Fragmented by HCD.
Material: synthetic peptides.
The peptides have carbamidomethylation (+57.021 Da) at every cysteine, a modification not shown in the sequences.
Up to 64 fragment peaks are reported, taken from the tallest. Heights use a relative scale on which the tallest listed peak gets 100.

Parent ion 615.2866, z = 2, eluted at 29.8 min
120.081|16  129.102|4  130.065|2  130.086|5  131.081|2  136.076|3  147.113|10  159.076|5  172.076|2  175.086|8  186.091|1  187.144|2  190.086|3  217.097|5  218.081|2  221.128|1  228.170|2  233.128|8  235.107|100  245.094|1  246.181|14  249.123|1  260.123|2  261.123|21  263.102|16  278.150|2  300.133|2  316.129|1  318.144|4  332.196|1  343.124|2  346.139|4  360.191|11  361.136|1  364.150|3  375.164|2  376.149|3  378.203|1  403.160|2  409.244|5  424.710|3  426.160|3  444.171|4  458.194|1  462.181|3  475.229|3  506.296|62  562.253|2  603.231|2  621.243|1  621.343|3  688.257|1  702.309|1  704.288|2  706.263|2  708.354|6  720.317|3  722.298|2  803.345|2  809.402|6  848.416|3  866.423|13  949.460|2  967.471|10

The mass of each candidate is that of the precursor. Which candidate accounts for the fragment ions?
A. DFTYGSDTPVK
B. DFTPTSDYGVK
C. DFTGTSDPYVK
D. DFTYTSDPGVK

C; DFTGTSDPYVK. Match counts for b and y ions: 6 for A, 7 for B, 10 for C and 6 for D.

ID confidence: 0.99
Fragment assignments: 120.081 (immonium F), 129.102 (y1-H2O+), 130.086 (y1-NH3+), 131.081 (int(TG-CO)), 136.076 (immonium Y), 147.113 (y1+), 159.076 (int(TG)), 221.128 (int(FT-CO)), 228.170 (y2-H2O+), 233.128 (int(PY-CO)), 235.107 (a2+), 245.094 (b2-H2O+), 246.181 (y2+), 249.123 (int(FT)), 260.123 (int(TGT)), 261.123 (int(PY)), 263.102 (b2+), 346.139 (b3-H2O+), 360.191 (int(PYV)), 361.136 (int(GTSD)), 364.150 (b3+), 376.149 (int(DPY)), 403.160 (b4-H2O+), 409.244 (y3+), 424.710 (y8-H2O++), 475.229 (y9-H2O++), 506.296 (y4+), 706.263 (b7-H2O+), 708.354 (y6+), 809.402 (y7+), 848.416 (y8-H2O+), 866.423 (y8+), 949.460 (y9-H2O+), 967.471 (y9+)